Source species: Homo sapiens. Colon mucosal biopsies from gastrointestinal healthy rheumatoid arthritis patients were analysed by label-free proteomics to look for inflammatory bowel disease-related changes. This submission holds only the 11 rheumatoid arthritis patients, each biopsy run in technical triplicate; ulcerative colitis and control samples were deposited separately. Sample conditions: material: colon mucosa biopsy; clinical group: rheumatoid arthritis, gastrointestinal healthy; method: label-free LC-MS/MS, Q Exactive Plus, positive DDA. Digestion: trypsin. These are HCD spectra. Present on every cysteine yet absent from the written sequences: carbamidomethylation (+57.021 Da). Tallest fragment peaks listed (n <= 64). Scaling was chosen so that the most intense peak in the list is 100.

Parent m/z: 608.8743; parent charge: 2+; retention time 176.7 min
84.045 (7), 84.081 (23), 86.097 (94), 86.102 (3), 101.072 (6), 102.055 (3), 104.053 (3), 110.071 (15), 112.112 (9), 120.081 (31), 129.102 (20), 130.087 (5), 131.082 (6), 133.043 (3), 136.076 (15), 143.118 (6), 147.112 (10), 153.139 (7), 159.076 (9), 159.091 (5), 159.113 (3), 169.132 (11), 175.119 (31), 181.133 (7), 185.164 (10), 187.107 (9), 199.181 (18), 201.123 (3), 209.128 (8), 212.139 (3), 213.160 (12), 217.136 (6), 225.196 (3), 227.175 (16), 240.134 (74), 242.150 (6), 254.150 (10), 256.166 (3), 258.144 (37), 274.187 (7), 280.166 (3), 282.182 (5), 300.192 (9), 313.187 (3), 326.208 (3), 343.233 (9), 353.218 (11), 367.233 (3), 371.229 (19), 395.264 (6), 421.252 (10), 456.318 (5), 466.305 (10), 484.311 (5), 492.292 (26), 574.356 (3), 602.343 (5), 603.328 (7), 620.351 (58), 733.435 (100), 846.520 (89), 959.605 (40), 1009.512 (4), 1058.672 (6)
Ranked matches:
1. ASVLLIQAFVR, 99%
Modifications: none | Theoretical neutral mass: 1215.7339 Da | Backbone bonds with an ion: 9 of 10 | Neutral mass: 1215.734 Da | Stretches of unproven order: A1-S2
Fragment assignments: y6 (733.44), imm L/I (86.10), y7 (846.52), b3-H2O (240.13), y5 (620.35), y8 (959.61), b3 (258.14), y1 (175.12), imm F (120.08), y4 (492.29), b4 (371.23), int(LL-CO) (199.18), int(LL) (227.18), int(VL) (213.16), b4-H2O (353.22), int(VL-CO) (185.16), b5-H2O (466.31), y3 (421.25), int(SV) (187.11), a4 (343.23), b2 (159.08), int(SVL) (300.19), y5-NH3 (603.33), imm Q-NH3 (84.05), y2 (274.19), int(IQ) (242.15), y9 (1058.67), a2 (131.08), imm Q (101.07), int(SVL-H2O) (282.18), b5 (484.31), a5 (456.32), int(SV-CO) (159.11), int(IQA) (313.19)